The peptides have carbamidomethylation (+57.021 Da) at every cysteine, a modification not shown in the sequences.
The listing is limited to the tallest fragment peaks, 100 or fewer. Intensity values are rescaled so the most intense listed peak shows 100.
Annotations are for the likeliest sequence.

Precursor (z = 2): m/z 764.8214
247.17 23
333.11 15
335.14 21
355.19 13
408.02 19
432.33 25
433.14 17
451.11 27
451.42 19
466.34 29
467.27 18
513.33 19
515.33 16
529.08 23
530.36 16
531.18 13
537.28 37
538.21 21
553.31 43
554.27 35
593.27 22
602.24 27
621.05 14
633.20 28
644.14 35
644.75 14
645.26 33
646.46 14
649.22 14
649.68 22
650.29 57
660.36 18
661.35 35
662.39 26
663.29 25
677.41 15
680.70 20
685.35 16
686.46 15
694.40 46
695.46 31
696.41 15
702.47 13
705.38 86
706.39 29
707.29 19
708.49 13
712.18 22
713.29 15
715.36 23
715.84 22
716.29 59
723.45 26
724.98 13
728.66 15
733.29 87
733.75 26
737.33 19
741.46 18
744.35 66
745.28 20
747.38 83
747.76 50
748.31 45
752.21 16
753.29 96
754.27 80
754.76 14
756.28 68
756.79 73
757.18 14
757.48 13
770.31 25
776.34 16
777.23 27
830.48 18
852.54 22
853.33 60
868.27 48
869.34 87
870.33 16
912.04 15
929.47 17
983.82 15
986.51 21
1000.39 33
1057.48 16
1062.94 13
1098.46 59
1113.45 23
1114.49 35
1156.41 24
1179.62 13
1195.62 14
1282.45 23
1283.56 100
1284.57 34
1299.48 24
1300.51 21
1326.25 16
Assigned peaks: {"335.14": "y3", "513.33": "b5-17", "530.36": "b5", "537.28": "y5", "649.22": "a6 or y6-17", "660.36": "b6-17", "677.41": "b6", "715.36": "y13^2+", "753.29": "y7", "776.34": "b7", "852.54": "y8", "1113.45": "y10"}
Peptide call: VMGQNM[+15.9949]VSESDMGK (0.85); alternatively VM[+15.9949]GQNMVSESDMGK (0.05)
The doubt is over which residue is modified.
Formula: C59H101N17O24S3 | Theoretical neutral mass: 1527.6368 Da | Precursor error: -5.6 ppm | Intensity explained: 11% | Backbone bonds with an ion: 7 of 13 | Order not shown by the fragments: M2-Q4, S8-E9, S10-D11, M12-K14

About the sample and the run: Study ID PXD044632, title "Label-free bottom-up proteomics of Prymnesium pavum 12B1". Organism(s): Prymnesium parvum. Sample conditions: strain: 12B1; material: lyophilized cell pellet; extract: tryptic peptides (urea/SDS lysate). Digestion: trypsin. Fragmentation was carried out by CID, with Orbitrap Fusion as the instrument. Fragments were measured at unit resolution, so match them within 0.5 m/z.